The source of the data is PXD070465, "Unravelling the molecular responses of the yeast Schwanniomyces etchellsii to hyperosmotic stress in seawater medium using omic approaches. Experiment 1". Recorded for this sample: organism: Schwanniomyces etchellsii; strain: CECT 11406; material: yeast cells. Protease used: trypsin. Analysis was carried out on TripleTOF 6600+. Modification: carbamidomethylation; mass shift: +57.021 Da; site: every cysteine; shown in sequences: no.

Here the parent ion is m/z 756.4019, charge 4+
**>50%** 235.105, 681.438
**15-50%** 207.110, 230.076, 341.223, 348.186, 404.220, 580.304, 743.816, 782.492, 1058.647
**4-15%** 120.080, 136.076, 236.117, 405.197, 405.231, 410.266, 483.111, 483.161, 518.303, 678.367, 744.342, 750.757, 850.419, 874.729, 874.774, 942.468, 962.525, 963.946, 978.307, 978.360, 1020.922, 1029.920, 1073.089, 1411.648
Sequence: SFILNDSTTETTHQLLYYLTPAIKPR
Confidence: toss-up, 60%
Fragment annotation: {"imm F": 120.080, "imm Y": 136.076, "a2": 207.110, "internal ND": 230.076, "b2": 235.105, "y6²⁺": 341.223, "b3": 348.186, "y6": 681.438, "y7": 782.492, "y9": 1058.647, "y18²⁺": 1073.089}